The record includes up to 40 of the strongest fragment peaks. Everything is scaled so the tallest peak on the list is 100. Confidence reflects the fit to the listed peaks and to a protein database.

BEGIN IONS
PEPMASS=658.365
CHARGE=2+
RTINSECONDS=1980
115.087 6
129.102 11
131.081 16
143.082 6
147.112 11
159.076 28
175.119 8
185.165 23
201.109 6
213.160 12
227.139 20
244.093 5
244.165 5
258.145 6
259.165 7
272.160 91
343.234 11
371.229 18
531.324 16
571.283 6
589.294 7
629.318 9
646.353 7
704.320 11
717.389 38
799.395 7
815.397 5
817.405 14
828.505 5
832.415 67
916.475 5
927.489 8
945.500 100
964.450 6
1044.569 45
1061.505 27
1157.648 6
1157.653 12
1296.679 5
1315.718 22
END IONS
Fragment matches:
- 147.112: y(1)+ +K
- 531.324: y(4)+ +RVE
- 646.353: y(5)+ +D
- 717.389: y(6)+ +A
- 832.415: y(7)+ +D
- 945.500: y(8)+ +L
- 1044.569: y(9)+ +V
- 1157.653: y(10)+ +L
- 159.076: b(2)+ +SA
- 272.160: b(3)+ +L
- 371.229: b(4)+ +V
- 129.102: y(1)-H2O+
- 258.145: y(2)-H2O+
- 927.489: y(8)-H2O+
- 131.081: a(2)+
- 244.165: a(3)+
- 343.234: a(4)+
- 1315.718: prec+
- 185.165: internal LV-CO
- 213.160: internal LV
Proposed sequence: SALVLDADRVEK 99%
PTMs: none
Chemical formula: C56H98N16O20
Monoisotopic mass: 1314.7143 Da
Share of listed intensity explained: 76%
Observed mass: 1314.715 Da

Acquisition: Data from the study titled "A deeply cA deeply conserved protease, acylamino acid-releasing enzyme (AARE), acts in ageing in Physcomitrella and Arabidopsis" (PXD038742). Recorded for this sample: organism: Physcomitrella patens. The proteins had been digested by trypsin. The spectra were recorded on Q Exactive.